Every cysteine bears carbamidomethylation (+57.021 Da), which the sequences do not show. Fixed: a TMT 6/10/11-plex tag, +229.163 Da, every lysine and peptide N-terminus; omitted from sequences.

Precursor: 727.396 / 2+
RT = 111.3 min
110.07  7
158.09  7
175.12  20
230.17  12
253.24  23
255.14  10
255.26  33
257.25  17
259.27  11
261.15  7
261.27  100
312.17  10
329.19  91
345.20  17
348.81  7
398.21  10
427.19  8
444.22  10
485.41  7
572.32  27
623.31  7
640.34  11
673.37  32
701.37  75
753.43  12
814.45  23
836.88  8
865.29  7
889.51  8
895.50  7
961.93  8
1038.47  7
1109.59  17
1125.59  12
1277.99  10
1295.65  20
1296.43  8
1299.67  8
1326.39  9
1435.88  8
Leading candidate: DLNEIPVN(deam)GPR
How sure: 99%
Alternative assignments: n/a
PTMs: deamidation on N8
Intensity explained: 55%
Protein match: Uncharacterized protein (MGAL_10B064201, A0A8B6GK39)
Residues: 175-185
Organism: Mytilus galloprovincialis
Annotation:
158.09: y1-NH3
175.12: y1
230.17: cleaved tag
255.14: y2-NH3
312.17: y3-NH3
329.19: y3
345.20: b1
427.19: y4-NH3
444.22: y4
572.32: b3
623.31: y6-NH3
640.34: y6
673.37: a4
701.37: b4
753.43: y7
814.45: b5
1109.59: y10
1125.59: b8

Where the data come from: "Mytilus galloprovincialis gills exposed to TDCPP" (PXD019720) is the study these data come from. This one is from Mytilus galloprovincialis. Experimental condition: run type: fraction series; material: gills; mixed conditions: control, solvent control (acetone) and TDCPP 10 µg/L at 7 and 28 days; extract: high pH reversed-phase peptide fraction; fraction: fraction 1. The proteins underwent trypsin digestion. Instrument of acquisition: LTQ Orbitrap Elite.